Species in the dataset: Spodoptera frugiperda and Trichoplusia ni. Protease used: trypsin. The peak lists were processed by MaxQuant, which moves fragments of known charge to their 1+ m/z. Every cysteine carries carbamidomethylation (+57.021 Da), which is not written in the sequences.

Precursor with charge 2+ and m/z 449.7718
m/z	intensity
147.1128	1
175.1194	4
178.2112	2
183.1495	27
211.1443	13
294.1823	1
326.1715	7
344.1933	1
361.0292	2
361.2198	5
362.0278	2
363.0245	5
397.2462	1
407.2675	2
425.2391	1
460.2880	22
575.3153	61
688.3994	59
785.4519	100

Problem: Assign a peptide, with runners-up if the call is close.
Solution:
- IPLDVSVR - 99%

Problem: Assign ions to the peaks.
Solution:
- 175.12: y1
- 361.22: y3
- 460.29: y4
- 575.32: y5
- 688.40: y6
- 785.45: y7
- 211.14: b2
- 344.19: y3-NH3
- 183.15: a2
- 326.17: internal PLD
- 425.24: internal PLDV